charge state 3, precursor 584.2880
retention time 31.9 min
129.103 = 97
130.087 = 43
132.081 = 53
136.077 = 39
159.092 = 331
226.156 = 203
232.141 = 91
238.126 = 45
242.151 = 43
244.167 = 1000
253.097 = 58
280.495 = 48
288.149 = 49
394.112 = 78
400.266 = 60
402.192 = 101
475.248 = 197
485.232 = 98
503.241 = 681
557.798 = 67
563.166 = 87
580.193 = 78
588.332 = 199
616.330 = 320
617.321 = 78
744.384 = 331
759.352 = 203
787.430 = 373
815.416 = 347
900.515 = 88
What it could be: {"RMNTLQAIWM[+15.9949]MDPK": 0.60, "RMNTLQAIWMM[+15.9949]DPK": 0.35}
The site of the modification is ambiguous.
Observed mass: 1749.842 Da
Ion assignments for the leading candidate: y1-H2O at 129.10, y1-NH3 at 130.09, immonium W at 159.09, y2-H2O at 226.16, internal LQ at 242.15, y2 at 244.17, b2 at 288.15, internal M[+15.9949]MD at 394.11, b3 at 402.19, a4 at 475.25, b4-H2O at 485.23, b4 at 503.24, b9++ at 557.80, internal WM[+15.9949]MD at 580.19, a5 at 588.33, b5 at 616.33, b6 at 744.38, y6-CH4SO at 759.35, a7 at 787.43, b7 at 815.42

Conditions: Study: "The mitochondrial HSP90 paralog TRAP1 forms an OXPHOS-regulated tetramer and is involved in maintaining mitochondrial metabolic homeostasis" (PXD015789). Species sampled: Homo sapiens. The study maps the interactome of the mitochondrial HSP90 paralog TRAP1 in HEK293T cells to see how its ATPase activity affects binding to mitochondrial proteins. Wild-type TRAP1 and ATPase mutants (low-activity E115A/R402A, hyperactive ΔStrap), plus GST-tagged TRAP1 and GST alone, were used as baits on mitochondrial lysates. Triplicate pull-downs were compared with duplicate controls. Conditions of this sample: strain: HEK293T; material: mitochondrial lysate pull-down; treatment: bait: TRAP1 ΔStrap (hyperactive ATPase). The digesting enzyme was trypsin. The peptide ions were fragmented by HCD; the mass spectrometer was Q Exactive.